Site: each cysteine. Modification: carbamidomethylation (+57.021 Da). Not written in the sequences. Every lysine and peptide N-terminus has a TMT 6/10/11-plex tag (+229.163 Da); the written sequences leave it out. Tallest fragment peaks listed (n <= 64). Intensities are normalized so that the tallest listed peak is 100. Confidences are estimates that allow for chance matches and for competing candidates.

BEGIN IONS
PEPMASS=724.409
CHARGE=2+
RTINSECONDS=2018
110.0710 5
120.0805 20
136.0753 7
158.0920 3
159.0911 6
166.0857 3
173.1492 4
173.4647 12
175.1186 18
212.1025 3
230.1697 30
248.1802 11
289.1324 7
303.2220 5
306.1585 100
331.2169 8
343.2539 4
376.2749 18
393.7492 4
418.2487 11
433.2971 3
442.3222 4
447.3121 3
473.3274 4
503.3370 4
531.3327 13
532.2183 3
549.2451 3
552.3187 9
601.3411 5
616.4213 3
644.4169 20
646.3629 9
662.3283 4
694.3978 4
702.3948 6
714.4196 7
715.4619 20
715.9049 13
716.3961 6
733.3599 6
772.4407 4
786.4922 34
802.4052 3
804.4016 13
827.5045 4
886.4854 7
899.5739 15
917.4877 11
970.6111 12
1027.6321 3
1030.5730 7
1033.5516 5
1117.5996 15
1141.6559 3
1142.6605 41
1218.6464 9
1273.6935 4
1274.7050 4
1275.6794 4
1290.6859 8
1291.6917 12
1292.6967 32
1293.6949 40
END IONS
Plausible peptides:
- TSLLAALAGDMR | 99%
Modifications: only the fixed ones; Molecular formula: C59[13C]4H111N16[15N]O19S; Monoisotopic mass: 1446.8067 Da; Matched intensity: 55%; Backbone bonds with an ion: 11 of 11
Fragment annotation:
306.1585 y2
1142.6605 b10
786.4922 b6
230.1697 intact tag
644.4169 b4
175.1186 y1
899.5739 b7
1117.5996 y11
531.3327 b3
804.4016 y8
970.6111 b8
418.2487 b2
917.4877 y9
331.2169 b1
1030.5730 y10
289.1324 y2-NH3
733.3599 y7
303.2220 a1
1274.7050 b11 iso1
503.3370 a3
1273.6935 b11
662.3283 y6
616.4213 a4
549.2451 y5
158.0920 y1-NH3
1027.6321 b9
532.2183 y5-NH3

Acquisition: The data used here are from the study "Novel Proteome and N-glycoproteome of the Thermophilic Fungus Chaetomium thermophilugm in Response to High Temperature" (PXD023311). Sample organism: Thermochaetoides thermophila. Conditions of this sample: strain: CGMCC 3.17990; material: mycelium; medium: CCM medium; time: 3 days growth; temperature: 30, 50 and 55 °C mixed in one TMT set; fraction: 10. Proteins were digested with trypsin. For these measurements the instrument was Q Exactive Plus and fragmentation was done by HCD.